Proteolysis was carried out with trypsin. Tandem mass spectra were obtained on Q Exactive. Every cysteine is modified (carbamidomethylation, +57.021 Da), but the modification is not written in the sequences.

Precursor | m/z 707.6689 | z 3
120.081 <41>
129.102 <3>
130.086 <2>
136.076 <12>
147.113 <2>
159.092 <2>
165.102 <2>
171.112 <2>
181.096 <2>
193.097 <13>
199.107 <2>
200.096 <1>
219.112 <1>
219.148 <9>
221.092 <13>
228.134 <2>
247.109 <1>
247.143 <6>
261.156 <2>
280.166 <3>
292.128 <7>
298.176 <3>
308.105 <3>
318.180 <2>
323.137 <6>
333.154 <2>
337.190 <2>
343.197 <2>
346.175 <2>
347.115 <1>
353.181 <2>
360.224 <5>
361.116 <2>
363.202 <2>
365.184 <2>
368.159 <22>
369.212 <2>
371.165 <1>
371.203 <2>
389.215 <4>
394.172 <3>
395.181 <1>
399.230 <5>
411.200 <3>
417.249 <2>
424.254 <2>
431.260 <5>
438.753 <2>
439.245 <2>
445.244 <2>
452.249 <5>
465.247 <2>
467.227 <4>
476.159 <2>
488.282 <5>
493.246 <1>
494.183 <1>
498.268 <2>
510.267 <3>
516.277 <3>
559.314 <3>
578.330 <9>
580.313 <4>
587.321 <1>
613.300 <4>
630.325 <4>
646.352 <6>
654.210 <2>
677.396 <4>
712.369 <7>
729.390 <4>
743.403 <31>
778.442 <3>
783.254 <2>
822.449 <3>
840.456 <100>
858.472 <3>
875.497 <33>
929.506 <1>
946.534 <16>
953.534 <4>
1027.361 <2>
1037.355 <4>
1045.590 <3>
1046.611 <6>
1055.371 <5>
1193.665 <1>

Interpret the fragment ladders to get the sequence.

Precursor neutral mass is 2119.985 Da (m/z 707.6689, charge state 3+).

y ions: C-terminus first, starting mass water plus a proton (19.018):
y1 147.113: +128.095 = K
y 261.156: +114.043 = maybe N, or G + G
y 389.215: +128.059 = Q
y 488.282: +99.067 = V
y 559.314: +71.032 = A
y 646.352: +87.038 = S
y 743.403: +97.051 = P
y 840.456: +97.053 = P
y 953.534: +113.078 = L/I
Taking the last y ion from MH+ leaves 1167.46 = unidentified residues

b ladder, read from the N-terminal end, beginning with a proton (1.007):
b2 308.105: +307.098 = possibly C(+57.02) + F
b3 494.183: +186.078 = W
b4 654.210: +160.027 = C(+57.02)
b5 783.254: +129.044 = E
b 1055.371: +272.117 = unidentified residues

Across the two ladders, b 1055.371 to the complement of y 953.534: 113.09 = L/I

So far the sequence reads <gap 307.098>WCE<gap 272.117>LLPPSAVQ<gap 114.043>K, with masses in place of the unread parts. Mass does not tell L from I, so L stands for either.

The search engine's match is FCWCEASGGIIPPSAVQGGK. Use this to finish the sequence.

The gap of 307.098 is FC[Carbamidomethyl], calculated 307.099.
The gap of 272.117 is ASGG, calculated 272.112.
The gap of 114.043 is GG, calculated 114.043.
The whole peptide comes to 2119.982 Da, against 2119.985 measured.

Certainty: 99%
Annotated peaks: 120.081 [F immonium], 129.102 [y1-H2O], 130.086 [y1-NH3], 147.113 [y1], 159.092 [W immonium], 171.112 [internal GI], 228.134 [internal VQ], 261.156 [y3], 280.166 [y6²⁺], 308.105 [b2], 347.115 [internal CW], 353.181 [internal PPSA], 361.116 [internal CEA], 363.202 [y8-H2O²⁺], 371.203 [y4-H2O], 389.215 [y4], 452.249 [internal PPSAV], 476.159 [internal WCE], 488.282 [y5], 494.183 [b3], 559.314 [y6], 646.352 [y7], 654.210 [b4], 743.403 [y8], 783.254 [b5], 822.449 [y9-H2O], 840.456 [y9], 953.534 [y10], 1037.355 [b9-H2O], 1055.371 [b9]